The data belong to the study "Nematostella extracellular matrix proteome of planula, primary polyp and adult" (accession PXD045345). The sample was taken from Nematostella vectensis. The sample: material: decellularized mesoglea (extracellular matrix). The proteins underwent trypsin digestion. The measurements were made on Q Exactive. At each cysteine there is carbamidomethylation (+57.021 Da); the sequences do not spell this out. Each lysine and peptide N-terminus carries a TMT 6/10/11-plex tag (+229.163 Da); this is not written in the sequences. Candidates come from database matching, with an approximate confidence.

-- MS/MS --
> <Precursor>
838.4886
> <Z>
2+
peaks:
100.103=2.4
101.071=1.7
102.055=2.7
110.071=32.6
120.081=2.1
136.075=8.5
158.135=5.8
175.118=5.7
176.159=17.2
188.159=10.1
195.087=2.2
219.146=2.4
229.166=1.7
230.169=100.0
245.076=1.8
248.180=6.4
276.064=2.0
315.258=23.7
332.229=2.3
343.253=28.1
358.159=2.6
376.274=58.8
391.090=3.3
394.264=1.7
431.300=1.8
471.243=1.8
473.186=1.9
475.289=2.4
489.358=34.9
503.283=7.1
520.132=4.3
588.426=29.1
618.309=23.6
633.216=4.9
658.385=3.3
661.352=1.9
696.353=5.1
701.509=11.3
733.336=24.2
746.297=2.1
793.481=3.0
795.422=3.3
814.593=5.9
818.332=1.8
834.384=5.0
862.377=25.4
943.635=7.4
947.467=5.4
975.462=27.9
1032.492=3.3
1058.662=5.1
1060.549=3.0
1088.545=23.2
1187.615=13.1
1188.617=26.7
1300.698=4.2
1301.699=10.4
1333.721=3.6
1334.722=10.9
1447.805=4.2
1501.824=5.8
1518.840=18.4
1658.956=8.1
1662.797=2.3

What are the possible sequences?
1. ICDDELIVIK | 0.99

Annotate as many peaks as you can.
imm(E) 102.055, whole tag 230.169, internal DE 245.076, internal CD 276.064, a1 315.258, b1 343.253, internal DEL 358.159, y1 376.274, internal CDD 391.090, internal DELI 471.243, internal DDEL 473.186, a2 475.289, y2 489.358, b2 503.283, internal CDDE 520.132, y3 588.426, b3 618.309, y4 701.509, b4 733.336, y5 814.593, a5 834.384, b5 862.377, y6 943.635, a6 947.467, b6 975.462, y7 1058.662, a7 1060.549, b7 1088.545, b8 1187.615, b9 1300.698, y9 1333.721

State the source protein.
T-complex protein 1 subunit alpha (NEMVEDRAFT_v1g109595, A7S924), residues 306 to 315.

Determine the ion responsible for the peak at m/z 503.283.
m/z 503.283 is identified as b2, representing the first 2 residues (IC), charge 1+.

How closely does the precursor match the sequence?
Computed m/z 838.4889, giving -0.3 ppm error.